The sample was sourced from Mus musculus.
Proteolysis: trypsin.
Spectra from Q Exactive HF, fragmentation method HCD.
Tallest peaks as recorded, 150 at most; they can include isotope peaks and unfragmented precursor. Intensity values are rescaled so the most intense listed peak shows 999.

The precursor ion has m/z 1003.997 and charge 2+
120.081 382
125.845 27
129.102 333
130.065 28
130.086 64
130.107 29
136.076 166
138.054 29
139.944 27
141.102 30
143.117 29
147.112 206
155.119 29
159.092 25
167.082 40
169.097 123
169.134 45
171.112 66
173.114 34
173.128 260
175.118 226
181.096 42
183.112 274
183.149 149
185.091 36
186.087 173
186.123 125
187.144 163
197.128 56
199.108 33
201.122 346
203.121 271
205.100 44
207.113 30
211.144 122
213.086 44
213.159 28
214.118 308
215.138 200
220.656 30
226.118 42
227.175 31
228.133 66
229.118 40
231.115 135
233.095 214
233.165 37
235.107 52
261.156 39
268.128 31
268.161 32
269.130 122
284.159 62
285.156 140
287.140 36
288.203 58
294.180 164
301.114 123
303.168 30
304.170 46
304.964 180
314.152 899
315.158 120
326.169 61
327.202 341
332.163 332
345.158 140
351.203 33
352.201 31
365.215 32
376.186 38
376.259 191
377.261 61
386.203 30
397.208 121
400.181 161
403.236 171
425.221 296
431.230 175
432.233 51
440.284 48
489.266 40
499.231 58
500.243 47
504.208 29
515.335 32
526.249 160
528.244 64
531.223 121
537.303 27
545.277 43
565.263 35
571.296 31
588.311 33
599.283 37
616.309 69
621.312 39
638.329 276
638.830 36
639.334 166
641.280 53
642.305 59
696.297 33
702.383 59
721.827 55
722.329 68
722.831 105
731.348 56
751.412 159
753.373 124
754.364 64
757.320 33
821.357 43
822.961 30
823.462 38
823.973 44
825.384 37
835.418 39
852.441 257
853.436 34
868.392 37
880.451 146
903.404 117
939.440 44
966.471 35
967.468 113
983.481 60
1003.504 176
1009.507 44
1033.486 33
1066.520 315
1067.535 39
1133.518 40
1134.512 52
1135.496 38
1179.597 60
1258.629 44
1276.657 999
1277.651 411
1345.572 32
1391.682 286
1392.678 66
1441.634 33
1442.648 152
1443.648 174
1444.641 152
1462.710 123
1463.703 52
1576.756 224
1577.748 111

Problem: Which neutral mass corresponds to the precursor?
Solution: 2005.979 Da, obtained as 2 × (m/z − 1.00728).

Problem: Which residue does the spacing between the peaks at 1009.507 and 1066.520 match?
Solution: The gap comes to 57.013. The residue that fits is glycine (G), residue mass 57.021.

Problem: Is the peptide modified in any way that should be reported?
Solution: The answer is no.

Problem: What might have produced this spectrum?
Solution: VTMVNADPLGEEINVMFK - confident

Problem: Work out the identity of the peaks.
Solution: y1+ (147.112), y2+ (294.180), y3+ (425.221), y5+ (638.329), y6+ (751.412), y7+ (880.451), y8+ (1009.507), y9+ (1066.520), y10+ (1179.597), y11+ (1276.657), y12+ (1391.682), y13+ (1462.710), y14+ (1576.756), b2+ (201.122), b3+ (332.163), b4+ (431.230), b5+ (545.277), b6+ (616.309), y1-H2O+ (129.102), y1-NH3+ (130.086), b2-H2O+ (183.112), b3-H2O+ (314.152), b5-NH3+ (528.244), b6-NH3+ (599.283), a2+ (173.128), a3+ (304.170), a4+ (403.236), a6+ (588.311), int LG-CO (143.117), int LG (171.112), int PL-CO (183.149), int DP-CO (185.091), int NA (186.087), int VN-CO (186.123), int MV-CO (203.121), int TM-CO (205.100), int PL (211.144), int DP (213.086), int VN (214.118), int IN (228.133), int MV (231.115), int TM (233.095), int VNA (285.156), int NAD (301.114), int DPL (326.169), int INV (327.202), int MVN (345.158), int ADPL (397.208), int VNAD (400.181), int PLGEE (526.249), int PLGEEI (639.334), F immonium (120.081), y1-H2O+ M+1 (130.107), b3-H2O+ M+1 (315.158), b4+ M+1 (432.233), y11+ M+1 (1277.651), y12+ M+1 (1392.678), y13+ M+1 (1463.703), y14+ M+1 (1577.748)

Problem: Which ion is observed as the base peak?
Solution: Ion y11+ is the peak at m/z 1276.657: the last 11 residues (PLGEEINVMFK), charge 1+.

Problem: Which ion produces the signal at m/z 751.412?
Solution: At m/z 751.412: y6+, corresponding to the last 6 residues (INVMFK), charge 1+.